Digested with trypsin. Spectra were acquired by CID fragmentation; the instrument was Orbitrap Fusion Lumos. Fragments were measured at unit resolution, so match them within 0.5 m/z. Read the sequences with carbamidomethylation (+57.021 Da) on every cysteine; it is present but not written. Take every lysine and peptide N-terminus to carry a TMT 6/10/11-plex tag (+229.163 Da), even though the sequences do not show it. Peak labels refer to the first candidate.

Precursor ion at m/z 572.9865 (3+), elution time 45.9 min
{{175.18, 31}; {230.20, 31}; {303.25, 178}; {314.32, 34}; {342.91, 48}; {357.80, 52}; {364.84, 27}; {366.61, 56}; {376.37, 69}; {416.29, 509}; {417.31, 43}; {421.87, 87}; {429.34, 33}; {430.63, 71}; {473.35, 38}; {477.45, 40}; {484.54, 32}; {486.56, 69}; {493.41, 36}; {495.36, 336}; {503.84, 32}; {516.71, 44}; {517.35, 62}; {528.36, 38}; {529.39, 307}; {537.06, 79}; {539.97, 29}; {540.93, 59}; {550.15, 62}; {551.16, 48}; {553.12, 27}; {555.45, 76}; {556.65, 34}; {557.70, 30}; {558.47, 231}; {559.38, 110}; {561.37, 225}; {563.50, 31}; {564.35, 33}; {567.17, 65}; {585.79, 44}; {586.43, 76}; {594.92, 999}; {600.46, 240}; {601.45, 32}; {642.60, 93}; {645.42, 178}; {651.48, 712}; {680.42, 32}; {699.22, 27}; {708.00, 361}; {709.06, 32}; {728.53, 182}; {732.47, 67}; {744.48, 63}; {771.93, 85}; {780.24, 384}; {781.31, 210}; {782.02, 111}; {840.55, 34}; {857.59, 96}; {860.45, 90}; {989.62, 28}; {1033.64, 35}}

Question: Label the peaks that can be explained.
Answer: {"y1 +R": 175.18, "y2 +Q": 303.25, "y3 +L": 416.29, "y4 +I": 529.39, "y5 +A": 600.46, "y6 +Q": 728.53, "y6^2": 364.84, "y7 +E": 857.59, "y7^2": 429.34, "y8^2 +Q": 493.41, "y9^2 +S": 537.06, "b3 +VTS": 517.35, "b4 +Q": 645.42, "b5 +S": 732.47, "b6 +Q": 860.45, "b7 +E": 989.62, "b7^2": 495.36, "b9^2 +QA": 594.92, "b10^2 +I": 651.48, "b11^2 +L": 708.00, "b12^2 +Q": 771.93, "y7-NH3": 840.55, "b6-H2O^2": 421.87, "b10-H2O^2": 642.60, "y3 M+1": 417.31, "y5 M+1": 601.45}

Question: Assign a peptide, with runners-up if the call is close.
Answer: VTSQSQEQAILQR (near certain)